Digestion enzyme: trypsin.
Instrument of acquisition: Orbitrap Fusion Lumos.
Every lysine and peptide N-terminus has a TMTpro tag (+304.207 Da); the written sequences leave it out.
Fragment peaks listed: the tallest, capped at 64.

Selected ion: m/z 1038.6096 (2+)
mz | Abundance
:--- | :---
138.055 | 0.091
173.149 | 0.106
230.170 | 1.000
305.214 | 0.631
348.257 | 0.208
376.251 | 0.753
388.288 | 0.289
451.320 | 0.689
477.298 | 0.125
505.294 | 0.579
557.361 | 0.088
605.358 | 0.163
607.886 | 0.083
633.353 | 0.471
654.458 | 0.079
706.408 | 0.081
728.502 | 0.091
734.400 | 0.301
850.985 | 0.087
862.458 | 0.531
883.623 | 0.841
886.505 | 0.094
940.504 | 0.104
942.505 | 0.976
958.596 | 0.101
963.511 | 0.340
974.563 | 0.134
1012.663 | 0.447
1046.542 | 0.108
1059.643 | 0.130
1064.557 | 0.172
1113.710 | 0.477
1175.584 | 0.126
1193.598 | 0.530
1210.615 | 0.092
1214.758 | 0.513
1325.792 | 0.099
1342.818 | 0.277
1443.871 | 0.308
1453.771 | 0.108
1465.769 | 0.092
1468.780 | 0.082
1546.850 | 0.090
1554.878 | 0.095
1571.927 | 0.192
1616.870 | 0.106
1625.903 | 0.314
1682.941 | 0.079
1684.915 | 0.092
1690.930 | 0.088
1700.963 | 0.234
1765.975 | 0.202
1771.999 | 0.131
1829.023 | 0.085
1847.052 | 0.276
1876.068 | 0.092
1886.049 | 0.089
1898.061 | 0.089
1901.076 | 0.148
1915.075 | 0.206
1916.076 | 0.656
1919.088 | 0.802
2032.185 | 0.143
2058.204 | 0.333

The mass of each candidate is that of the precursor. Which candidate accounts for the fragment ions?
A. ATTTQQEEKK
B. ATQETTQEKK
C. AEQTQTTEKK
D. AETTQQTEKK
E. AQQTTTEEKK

The answer is C.

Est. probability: 0.99
Peak assignments: y2 at 883.623, b1 at 376.251, y1 at 451.320, tag ion at 305.214, b2 at 505.294, b5 at 862.458, b8 at 1193.598, y5 at 1214.758, y4 at 1113.710, b3 at 633.353, y3 at 1012.663, b6 at 963.511, b9 at 1625.903, y7 at 1443.871, b4 at 734.400, y6 at 1342.818, y9 at 1700.963, a1 at 348.257, y8 at 1571.927, b7 at 1064.557, a3 at 605.358, b8-H2O at 1175.584, a2 at 477.298, b7-H2O at 1046.542, y6-NH3 at 1325.792, y9²⁺ at 850.985, y5²⁺ at 607.886, a4 at 706.408, y9-H2O at 1682.941